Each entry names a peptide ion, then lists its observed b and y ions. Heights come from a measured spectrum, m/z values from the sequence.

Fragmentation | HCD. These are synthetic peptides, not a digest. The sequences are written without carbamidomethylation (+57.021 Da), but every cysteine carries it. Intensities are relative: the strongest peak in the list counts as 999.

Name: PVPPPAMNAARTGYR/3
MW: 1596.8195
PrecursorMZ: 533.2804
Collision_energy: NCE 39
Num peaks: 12
175.119 110 y1
197.128 80 b2
395.204 20 y3
397.717 10 y7++
454.738 30 y8++
496.251 30 y4
520.259 80 y9++
555.777 200 y10++
604.304 999 y11++
652.830 549 y12++
701.356 160 y13++
1207.600 30 y11

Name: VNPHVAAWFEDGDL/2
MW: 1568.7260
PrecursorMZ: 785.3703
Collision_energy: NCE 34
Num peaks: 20
132.102 559 y1
214.119 380 b2
247.129 549 y2
304.150 80 y3
311.171 40 b3
419.177 130 y4
438.230 60 b8++
448.230 709 b4
511.764 40 b9++
547.299 649 b5
548.220 60 y5
618.336 629 b6
689.373 999 b7
695.288 80 y6
875.452 789 b8
1022.521 350 b9
1151.563 160 b10
1266.590 70 b11
1356.622 70 y12
1438.639 80 b13

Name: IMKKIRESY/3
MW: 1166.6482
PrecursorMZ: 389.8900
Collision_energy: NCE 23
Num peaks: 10
182.081 40 y1
245.132 20 b2
398.222 20 y6++
450.278 20 b7++
462.269 340 y7++
493.794 60 b8++
527.789 999 y8++
554.257 20 y4
667.341 30 y5
795.436 60 y6

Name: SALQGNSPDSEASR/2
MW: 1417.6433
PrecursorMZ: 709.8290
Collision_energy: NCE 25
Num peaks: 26
159.076 80 b2
175.119 30 y1
262.151 70 y2
272.160 250 b3
333.188 100 y3
381.175 10 y7++
400.219 240 b4
457.241 80 b5
462.231 40 y4
549.263 80 y5
571.283 90 b6
574.252 519 y11++
630.794 559 y12++
658.315 190 b7
664.290 30 y6
666.313 20 y13++
761.342 709 y7
848.374 400 y8
870.395 20 b9
957.427 10 b10
962.417 240 y9
1019.439 999 y10
1086.470 30 b11
1147.497 190 y11
1157.507 20 b12
1260.582 10 y12

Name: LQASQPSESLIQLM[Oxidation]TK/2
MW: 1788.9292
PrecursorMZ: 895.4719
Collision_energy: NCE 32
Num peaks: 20
147.113 40 y1
242.150 999 b2
248.160 60 y2
313.187 400 b3
395.196 160 y3
400.219 140 b4
508.280 160 y4
528.278 70 b5
631.837 90 y11++
636.339 300 y5
749.423 130 y6
862.507 60 y7
949.539 130 y8
1078.581 50 y9
1154.605 10 b11
1165.613 90 y10
1262.666 979 y11
1390.725 40 y12
1477.757 60 y13
1548.794 90 y14

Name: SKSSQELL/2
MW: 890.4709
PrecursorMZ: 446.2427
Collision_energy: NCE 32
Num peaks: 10
132.102 999 y1
216.134 290 b2
245.186 260 y2
259.632 60 b5++
303.166 90 b3
324.153 70 b6++
390.198 70 b4
518.257 290 b5
647.299 999 b6
760.384 250 b7

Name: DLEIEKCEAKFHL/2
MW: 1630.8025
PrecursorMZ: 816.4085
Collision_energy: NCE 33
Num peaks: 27
132.102 20 y1
229.118 729 b2
269.161 729 y2
358.161 999 b3
416.229 200 y3
471.245 140 b4
516.768 70 y8++
544.324 100 y4
581.290 100 y9++
600.288 80 b5
615.361 90 y5
637.832 150 y10++
682.332 20 b11++
702.353 140 y11++
744.404 70 y6
750.861 230 b12++
758.895 70 y12++
888.413 50 b7
904.435 210 y7
1017.456 40 b8
1032.530 180 y8
1088.493 40 b9
1161.572 170 y9
1216.588 30 b10
1274.656 60 y10
1363.656 40 b11
1403.699 20 y11

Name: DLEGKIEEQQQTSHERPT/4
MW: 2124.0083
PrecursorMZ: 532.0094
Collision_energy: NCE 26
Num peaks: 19
120.066 30 y1
217.118 190 y2
229.118 180 b2
358.161 20 b3
414.204 20 y7++
478.233 20 y8++
502.262 20 y4
542.263 40 y9++
570.952 30 y14+++
589.959 410 y15+++
606.292 30 y10++
632.973 999 y16+++
639.321 10 y5
670.668 20 y17+++
670.813 40 y11++
726.353 20 y6
735.334 60 y12++
791.876 60 y13++
827.401 10 y7

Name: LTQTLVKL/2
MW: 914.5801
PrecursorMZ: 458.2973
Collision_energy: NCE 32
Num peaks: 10
132.102 270 y1
215.139 999 b2
260.197 340 y2
343.198 90 b3
359.265 70 y3
444.245 100 b4
573.397 110 y5
701.456 120 y6
784.493 40 b7
802.503 140 y7

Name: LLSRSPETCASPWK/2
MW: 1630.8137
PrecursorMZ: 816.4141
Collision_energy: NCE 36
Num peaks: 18
147.113 340 y1
227.175 130 b2
333.192 390 y2
430.245 999 y3
470.309 170 b4
517.277 190 y4
522.761 40 b9++
558.279 60 b10++
659.814 40 y11++
703.330 50 y12++
743.361 200 b13++
783.436 230 b7
884.484 230 b8
1044.514 130 b9
1075.488 80 y9
1115.551 180 b10
1202.583 899 b11
1485.715 50 b13

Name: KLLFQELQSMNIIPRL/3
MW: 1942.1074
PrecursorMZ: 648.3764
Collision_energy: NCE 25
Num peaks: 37
242.186 30 b2
249.674 10 y4++
288.203 30 y2
306.216 20 y5++
315.702 10 b5++
355.270 110 b3
363.237 90 y6++
380.224 70 b6++
385.256 999 y3
428.757 110 y7++
436.766 70 b7++
472.273 70 y8++
498.340 929 y4
500.795 150 b8++
502.339 110 b4
536.303 100 y9++
544.311 310 b9++
592.845 30 y10++
609.831 60 b10++
611.424 430 y5
630.397 90 b5
666.853 370 b11++
721.395 20 y12++
723.395 490 b12++
725.467 999 y6
759.440 260 b6
779.937 50 b13++
794.929 20 y13++
856.507 150 y7
872.524 250 b7
906.514 10 b15++
943.539 280 y8
1000.583 190 b8
1071.598 60 y9
1087.615 220 b9
1218.655 70 b10
1332.698 50 b11